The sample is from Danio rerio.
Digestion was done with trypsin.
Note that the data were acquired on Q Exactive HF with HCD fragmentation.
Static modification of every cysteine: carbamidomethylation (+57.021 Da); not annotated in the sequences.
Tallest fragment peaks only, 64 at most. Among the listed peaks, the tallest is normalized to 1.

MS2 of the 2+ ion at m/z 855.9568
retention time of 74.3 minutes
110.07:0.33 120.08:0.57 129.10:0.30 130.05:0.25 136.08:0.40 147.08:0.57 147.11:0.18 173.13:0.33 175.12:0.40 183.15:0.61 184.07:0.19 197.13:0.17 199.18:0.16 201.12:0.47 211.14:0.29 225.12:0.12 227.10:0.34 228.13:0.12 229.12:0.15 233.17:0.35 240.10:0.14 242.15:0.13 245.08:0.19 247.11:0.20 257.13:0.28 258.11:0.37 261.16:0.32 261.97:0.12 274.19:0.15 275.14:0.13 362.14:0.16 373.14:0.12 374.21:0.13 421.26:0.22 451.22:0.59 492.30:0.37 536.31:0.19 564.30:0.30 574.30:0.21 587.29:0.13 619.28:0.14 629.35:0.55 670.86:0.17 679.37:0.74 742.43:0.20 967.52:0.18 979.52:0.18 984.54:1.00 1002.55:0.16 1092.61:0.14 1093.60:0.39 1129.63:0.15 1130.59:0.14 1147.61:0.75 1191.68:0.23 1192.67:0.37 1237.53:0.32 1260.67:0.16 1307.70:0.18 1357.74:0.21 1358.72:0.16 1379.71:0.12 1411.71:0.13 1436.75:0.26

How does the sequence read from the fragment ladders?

The precursor, m/z 855.9568 with charge state 2+, has neutral mass 1709.899 Da.

y ladder as read from the C-terminus, with water plus a proton (19.018) as the base:
y1 175.12: +156.10 = R
y2 274.19: +99.07 = V
y3 421.26: +147.07 = F
y4 492.30: +71.04 = A
y5 629.35: +137.05 = H
y6 742.43: +113.08 = L/I
y8 984.54: +242.11 = a gap (could be E + L/I, or N + Q, in either order)
y9 1147.61: +163.07 = Y
y11 1357.74: +210.13 = a gap (could be L/I + P, in either order)
Step from the last y ion to MH+: 353.17 = residues not identified by this step

b fragments, read from the N-terminus, starting with one proton (1.007):
b(n) 225.12: +224.11 = residues not identified by this step
b(n) 451.22: +226.10 = a gap (could be E + P, in either order)
b(n) 564.30: +113.08 = L/I

From b 225.12, y 1357.74 and the neutral mass: 129.05 = E
From b 451.22, y 1357.74 and the neutral mass: 97.05 = P

These steps get as far as [224.11 Da]EPLY[242.11 Da]LHAFVR, leaving the gaps open. Each L may be isoleucine.

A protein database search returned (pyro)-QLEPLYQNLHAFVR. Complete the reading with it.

224.11: (pyro)-QL, 224.116 by calculation
242.11: QN, 242.102 by calculation
Total: 1709.889 Da calculated, 1709.899 Da from the precursor.

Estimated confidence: strong
Peak labels:
110.07: immonium H
120.08: immonium F
136.08: immonium Y
175.12: y1+
183.15: int. PL-CO
197.13: a2+
211.14: int. PL
225.12: b2+
227.10: int. EP
228.13: int. NL
274.19: y2+
374.21: int. PLY
421.26: y3+
451.22: b4+
492.30: y4+
536.31: a5+
564.30: b5+
574.30: y9++
629.35: y5+
670.86: y11-NH3++
679.37: y11++
742.43: y6+
967.52: y8-NH3+
984.54: y8+
1147.61: y9+
1357.74: y11+